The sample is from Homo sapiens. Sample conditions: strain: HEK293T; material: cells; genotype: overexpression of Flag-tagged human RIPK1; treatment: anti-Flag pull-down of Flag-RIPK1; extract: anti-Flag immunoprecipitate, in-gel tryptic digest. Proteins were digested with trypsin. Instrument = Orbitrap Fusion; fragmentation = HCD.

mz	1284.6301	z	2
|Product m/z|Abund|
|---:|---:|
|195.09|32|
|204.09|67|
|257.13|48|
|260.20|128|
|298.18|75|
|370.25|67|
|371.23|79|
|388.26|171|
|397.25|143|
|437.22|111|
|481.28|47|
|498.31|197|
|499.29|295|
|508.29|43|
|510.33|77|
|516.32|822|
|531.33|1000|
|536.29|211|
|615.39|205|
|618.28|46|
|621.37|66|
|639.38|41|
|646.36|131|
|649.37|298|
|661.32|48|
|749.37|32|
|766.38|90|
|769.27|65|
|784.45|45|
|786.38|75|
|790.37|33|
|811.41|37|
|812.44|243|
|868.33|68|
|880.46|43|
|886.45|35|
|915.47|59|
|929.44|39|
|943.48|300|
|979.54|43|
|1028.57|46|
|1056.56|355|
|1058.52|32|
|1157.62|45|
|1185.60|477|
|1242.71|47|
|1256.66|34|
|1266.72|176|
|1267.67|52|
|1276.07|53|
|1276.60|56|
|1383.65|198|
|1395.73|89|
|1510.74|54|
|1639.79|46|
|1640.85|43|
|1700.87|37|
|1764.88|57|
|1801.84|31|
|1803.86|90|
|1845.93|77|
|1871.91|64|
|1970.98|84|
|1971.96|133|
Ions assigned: 195.09 [b2], 257.13 [QQ internal], 260.20 [y2], 371.23 [y3-17], 388.26 [y3], 437.22 [b4], 498.31 [y4-18], 499.29 [y4-17], 508.29 [a5], 516.32 [y4], 536.29 [b5], 615.39 [y5], 618.28 [PIDEY internal], 621.37 [a6], 649.37 [b6], 766.38 [y6], 812.44 [b7], 929.44 [y7], 943.48 [b8], 1056.56 [b9], 1157.62 [a10], 1185.60 [b10], 1383.65 [y11], 1395.73 [b12]
Best hit: HGLEVIYMIEPIDEYC(triox)VQQLK (0.90)
Mods: trioxidation on C16 | Bonds covered: 15 of 20 | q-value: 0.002